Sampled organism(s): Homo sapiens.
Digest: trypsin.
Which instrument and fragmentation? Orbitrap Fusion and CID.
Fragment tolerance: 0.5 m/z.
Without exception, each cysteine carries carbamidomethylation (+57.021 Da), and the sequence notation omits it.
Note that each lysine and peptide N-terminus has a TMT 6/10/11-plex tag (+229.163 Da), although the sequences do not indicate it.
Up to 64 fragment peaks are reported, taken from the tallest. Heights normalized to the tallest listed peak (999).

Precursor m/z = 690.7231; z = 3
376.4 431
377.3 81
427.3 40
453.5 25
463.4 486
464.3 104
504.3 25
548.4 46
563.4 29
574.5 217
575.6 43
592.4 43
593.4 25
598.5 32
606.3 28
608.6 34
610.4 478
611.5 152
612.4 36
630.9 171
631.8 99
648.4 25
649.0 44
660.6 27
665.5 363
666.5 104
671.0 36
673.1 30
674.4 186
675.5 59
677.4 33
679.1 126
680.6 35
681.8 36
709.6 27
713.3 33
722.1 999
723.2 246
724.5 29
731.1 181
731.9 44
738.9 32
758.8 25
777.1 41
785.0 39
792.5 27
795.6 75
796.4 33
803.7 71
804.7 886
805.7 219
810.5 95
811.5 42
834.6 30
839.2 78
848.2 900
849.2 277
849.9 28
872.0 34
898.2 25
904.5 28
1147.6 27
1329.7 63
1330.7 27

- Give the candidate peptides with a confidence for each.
  MLESITNELSLFSK
Match probability: 0.99

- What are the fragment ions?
  y1 = 376.4, y1 isotope = 377.3, y2 = 463.4, y2 isotope = 464.3, b8²⁺ = 574.5, y3-H2O = 592.4, y3 = 610.4, y3 isotope = 611.5, b9²⁺ = 630.9, b10-H2O²⁺ = 665.5, b10²⁺ = 674.4, b11-H2O²⁺ = 722.1, b11²⁺ = 731.1, y5-H2O = 792.5, b12²⁺ = 804.7, y5 = 810.5, y5 isotope = 811.5, b13²⁺ = 848.2, b6 = 904.5, b8 = 1147.6, b10-H2O = 1329.7

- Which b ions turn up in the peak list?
  b6, b8, b9, b10, b11, b12 and b13.

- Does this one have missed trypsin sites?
  Zero missed sites.

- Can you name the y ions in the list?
  y1, y2, y3 and y5.